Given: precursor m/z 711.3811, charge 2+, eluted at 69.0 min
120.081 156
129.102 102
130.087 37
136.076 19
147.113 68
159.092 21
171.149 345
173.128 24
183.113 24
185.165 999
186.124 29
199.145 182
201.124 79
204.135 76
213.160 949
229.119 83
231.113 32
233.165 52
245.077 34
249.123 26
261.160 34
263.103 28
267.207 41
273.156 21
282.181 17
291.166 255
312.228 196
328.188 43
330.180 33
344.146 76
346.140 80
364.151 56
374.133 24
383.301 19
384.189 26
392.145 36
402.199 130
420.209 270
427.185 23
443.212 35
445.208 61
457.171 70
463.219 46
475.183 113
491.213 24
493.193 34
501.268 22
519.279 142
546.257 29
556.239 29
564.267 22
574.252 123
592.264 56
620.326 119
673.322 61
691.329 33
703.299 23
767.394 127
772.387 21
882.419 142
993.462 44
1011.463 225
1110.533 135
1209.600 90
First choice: LVVVEDFTVESGK [99%]
PTMs: none; Molecular formula: C64H104N14O22; Precursor mass error: +1.9 ppm; Matched intensity: 86%; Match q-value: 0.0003; Protein match: Large ribosomal subunit protein uL4 (rplD, P61070); Taxon: Treponema denticola; Neutral mass: 1420.748 Da; Order not fixed by the main ion series: L1-V2
Fragment ions: 185.165 a2 | 213.160 b2 | 171.149 internal VV-CO | 420.209 y4 | 291.166 y3 | 1011.463 y9 | 312.228 b3 | 199.145 internal VV | 120.081 imm F | 519.279 y5 | 882.419 y8 | 1110.533 y10 | 402.199 y4-H2O | 767.394 y7 | 620.326 y6 | 129.102 y1-H2O | 1209.600 y11 | 229.119 internal VE | 346.140 internal DFT-H2O | 201.124 internal TV | 204.135 y2 | 344.146 internal VED | 147.113 y1 | 364.151 internal DFT | 463.219 internal DFTV | 993.462 y9-H2O | 328.188 internal VVE | 130.087 y1-NH3 | 392.145 internal EDF | 443.212 internal VVED | 493.193 internal EDFT | 245.077 internal ED | 231.113 internal FT-H2O | 186.124 y2-H2O | 263.103 internal DF | 249.123 internal FT | 173.128 internal TV-CO | 491.213 internal VEDF | 183.113 internal TV-H2O | 374.133 internal EDF-H2O | 501.268 y5-H2O | 273.156 y3-H2O

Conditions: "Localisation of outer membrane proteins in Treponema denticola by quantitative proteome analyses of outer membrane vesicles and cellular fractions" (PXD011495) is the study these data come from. Sampled organism(s): Treponema denticola ATCC 35405. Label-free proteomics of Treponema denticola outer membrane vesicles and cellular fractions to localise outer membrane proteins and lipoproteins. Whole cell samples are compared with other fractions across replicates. Experimental condition: strain: ATCC 35405. The protease used was trypsin. Run on Q Exactive, fragmented with HCD.